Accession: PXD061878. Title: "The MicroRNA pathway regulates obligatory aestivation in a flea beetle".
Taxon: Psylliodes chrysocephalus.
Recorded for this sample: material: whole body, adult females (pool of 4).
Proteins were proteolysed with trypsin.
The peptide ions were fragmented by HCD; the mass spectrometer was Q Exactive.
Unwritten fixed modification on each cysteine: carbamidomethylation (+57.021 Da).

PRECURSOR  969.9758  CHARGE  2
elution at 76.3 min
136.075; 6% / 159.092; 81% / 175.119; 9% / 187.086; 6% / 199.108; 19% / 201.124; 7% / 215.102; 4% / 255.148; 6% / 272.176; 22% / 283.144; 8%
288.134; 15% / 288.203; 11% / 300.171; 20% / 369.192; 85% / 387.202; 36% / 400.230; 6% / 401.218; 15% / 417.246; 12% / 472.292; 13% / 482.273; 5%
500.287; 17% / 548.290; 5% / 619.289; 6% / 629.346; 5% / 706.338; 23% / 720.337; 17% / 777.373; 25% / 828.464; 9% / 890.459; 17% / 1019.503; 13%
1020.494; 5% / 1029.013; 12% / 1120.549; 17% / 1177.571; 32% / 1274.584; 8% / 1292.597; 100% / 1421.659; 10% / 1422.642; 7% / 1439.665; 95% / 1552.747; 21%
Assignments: 1292.60 y12, 1439.67 y13, 369.19 b3-18, 159.09 immonium W, 387.20 b3, 1177.57 y11, 777.37 y7, 706.34 y6, 272.18 internal WL-28, 1552.75 y14, 300.17 internal WL, 720.34 y13^2, 890.46 y8, 500.29 b4, 1120.55 y10, 288.13 internal TW, 401.22 internal TWL, 1019.50 y9, 472.29 a4, 417.25 y3, 288.20 y2, 1421.66 y13-18, 175.12 y1, 1274.58 y12-18, 1422.64 y13-17, 201.12 b2, 548.29 internal TWLF, 482.27 b4-18, 629.35 b5-18
Likeliest peptide: VTWLFN(deam)GTELASSDELR
Confidence: secure
Modified residues: deamidation on N6
Calculated mass: 1937.9371 Da
Mass error: -0.0 ppm
Organism: Psylliodes chrysocephalus